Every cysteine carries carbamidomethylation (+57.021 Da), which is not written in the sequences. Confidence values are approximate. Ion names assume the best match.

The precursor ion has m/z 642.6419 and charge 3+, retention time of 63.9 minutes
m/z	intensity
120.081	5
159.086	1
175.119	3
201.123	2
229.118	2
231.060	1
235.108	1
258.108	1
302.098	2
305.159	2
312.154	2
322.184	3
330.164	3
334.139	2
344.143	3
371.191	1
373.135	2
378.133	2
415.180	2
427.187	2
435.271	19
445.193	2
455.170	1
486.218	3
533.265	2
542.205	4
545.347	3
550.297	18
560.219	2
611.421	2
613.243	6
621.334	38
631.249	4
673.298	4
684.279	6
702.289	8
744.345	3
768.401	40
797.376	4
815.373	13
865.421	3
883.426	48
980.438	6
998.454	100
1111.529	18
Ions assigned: 175.119 y1 | 322.184 y2 | 435.271 y3 | 550.297 y4 | 621.334 y5 | 768.401 y6 | 883.426 y7 | 998.454 y8 | 1111.529 y9 | 201.123 b2 | 330.164 b3 | 673.298 b6 | 744.345 b7 | 815.373 b8 | 305.159 y2-NH3 | 533.265 y4-NH3 | 865.421 y7-H2O | 980.438 y8-H2O | 312.154 b3-H2O | 797.376 b8-H2O | 229.118 int(LD) | 231.060 int(DD) | 258.108 int(DAA) | 302.098 int(DDA) | 334.139 int(DFA) | 344.143 int(LDD) | 371.191 int(DAAI) | 373.135 int(DDAA) | 415.180 int(LDDA) | 445.193 int(SELD) | 120.081 imm F
Assignment: ISELDDAAIDDFADLFR - 99%
Modified residues: none | Chemical formula: C85H128N20O31 | Share of listed intensity explained: 89% | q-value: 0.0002 | From protein: Uncharacterized protein (PPAR00522_LOCUS17100, A0A7S0YMV7) | Position in protein: 471-487

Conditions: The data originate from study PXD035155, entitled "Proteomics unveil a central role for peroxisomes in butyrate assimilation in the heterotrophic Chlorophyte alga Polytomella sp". The sample was sourced from Polytomella sp. SAG 198.80. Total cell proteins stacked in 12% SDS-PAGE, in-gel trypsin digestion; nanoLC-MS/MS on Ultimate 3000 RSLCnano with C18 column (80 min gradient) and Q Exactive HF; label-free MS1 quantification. The sample: strain: SAG 198.80; material: cells; medium: HBP medium with butyrate (1 gC/L); time: exponential growth phase. Proteolysis was carried out with trypsin. Run on Q Exactive HF.